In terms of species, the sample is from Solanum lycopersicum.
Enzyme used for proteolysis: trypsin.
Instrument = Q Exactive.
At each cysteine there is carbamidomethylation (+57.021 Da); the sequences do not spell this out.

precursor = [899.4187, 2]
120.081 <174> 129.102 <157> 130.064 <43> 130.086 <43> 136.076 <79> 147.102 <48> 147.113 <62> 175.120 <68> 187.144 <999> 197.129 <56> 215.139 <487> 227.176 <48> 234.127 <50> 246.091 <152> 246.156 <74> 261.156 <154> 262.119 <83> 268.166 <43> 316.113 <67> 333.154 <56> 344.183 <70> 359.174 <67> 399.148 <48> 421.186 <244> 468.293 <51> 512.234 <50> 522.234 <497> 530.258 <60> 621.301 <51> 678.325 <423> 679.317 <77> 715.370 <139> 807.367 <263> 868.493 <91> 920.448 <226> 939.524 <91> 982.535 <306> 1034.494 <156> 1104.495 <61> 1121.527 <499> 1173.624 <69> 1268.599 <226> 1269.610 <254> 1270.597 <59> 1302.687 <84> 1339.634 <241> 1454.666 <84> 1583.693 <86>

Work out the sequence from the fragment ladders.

The precursor m/z of 899.4187 at charge 2+ translates to a neutral mass of 1796.823 Da.

We read the y series from the C-terminus, starting from water plus a proton (19.018):
y1 147.113: +128.095 = K
y2 261.156: +114.043 = N
y3 421.186: +160.030 = C(+57.02)
y4 522.234: +101.048 = T
y5 621.301: +99.067 = V
y6 678.325: +57.024 = G
y7 807.367: +129.042 = E
y8 920.448: +113.081 = L/I
y9 1034.494: +114.046 = N
y10 1121.527: +87.033 = S
y11 1268.599: +147.072 = F
y12 1339.634: +71.035 = A
y13 1454.666: +115.032 = D
y14 1583.693: +129.027 = E
Gap between the last y ion and the whole peptide (MH+): 214.14 = possibly L/I + T (order not shown)

We read the b series from the N-terminus, starting from a proton (1.007):
b2 215.139: +214.132 = possibly L/I + T (order not shown)
b3 344.183: +129.044 = E

These steps get as far as {214.132}EDAFSNLEGVTCNK, leaving the gaps open. Any L could be I.

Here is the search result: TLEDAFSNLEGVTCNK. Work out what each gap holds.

214.132 = TL (calculated 214.132)
The whole peptide comes to 1796.825 Da, against 1796.823 measured.

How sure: very high
Peak identities: 120.081 [F immonium], 129.102 [y1-H2O], 130.086 [y1-NH3], 147.113 [y1], 187.144 [a2], 197.129 [b2-H2O], 215.139 [b2], 261.156 [y2], 316.113 [internal EDA], 344.183 [b3], 421.186 [y3], 512.234 [b5-H2O], 522.234 [y4], 621.301 [y5], 678.325 [y6], 807.367 [y7], 920.448 [y8], 1034.494 [y9], 1104.495 [y10-NH3], 1121.527 [y10], 1268.599 [y11], 1269.610 [y11 M+1], 1339.634 [y12], 1454.666 [y13], 1583.693 [y14]